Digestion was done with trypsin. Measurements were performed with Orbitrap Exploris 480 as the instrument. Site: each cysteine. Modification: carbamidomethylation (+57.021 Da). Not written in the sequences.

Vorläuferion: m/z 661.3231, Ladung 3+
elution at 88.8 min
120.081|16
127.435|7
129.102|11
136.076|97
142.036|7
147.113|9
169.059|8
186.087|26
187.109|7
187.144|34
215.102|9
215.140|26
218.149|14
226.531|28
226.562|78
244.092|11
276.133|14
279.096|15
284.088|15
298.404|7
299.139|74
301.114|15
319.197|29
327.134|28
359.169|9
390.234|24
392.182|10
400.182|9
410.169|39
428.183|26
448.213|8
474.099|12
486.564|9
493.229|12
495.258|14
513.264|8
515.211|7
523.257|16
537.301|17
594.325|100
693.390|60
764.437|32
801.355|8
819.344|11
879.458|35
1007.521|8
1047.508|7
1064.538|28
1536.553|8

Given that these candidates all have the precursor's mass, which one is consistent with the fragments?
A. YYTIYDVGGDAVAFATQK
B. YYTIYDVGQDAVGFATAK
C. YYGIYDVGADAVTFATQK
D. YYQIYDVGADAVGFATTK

Choice B (YYTIYDVGQDAVGFATAK).

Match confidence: firm
What each peak is: y1+ = 147.113, y2+ = 218.149, y3+ = 319.197, y4+ = 390.234, y5+ = 537.301, y6+ = 594.325, y7+ = 693.390, y8+ = 764.437, y9+ = 879.458, y10+ = 1007.521, y11+ = 1064.538, b2+ = 327.134, b3+ = 428.183, b6+ = 819.344, y1-H2O+ = 129.102, y4-NH3++ = 187.109, y10-H2O++ = 495.258, y11-NH3+ = 1047.508, b3-H2O+ = 410.169, b4-H2O+ = 523.257, b6-H2O+ = 801.355, a2+ = 299.139, a3+ = 400.182, internal GQ = 186.087, internal TI-CO = 187.144, internal DV = 215.102, internal TI = 215.140, internal QD = 244.092, internal GFA = 276.133, internal YD = 279.096, internal GQD = 301.114, internal IYD = 392.182, internal TIYD = 493.229, imm F = 120.081, imm Y = 136.076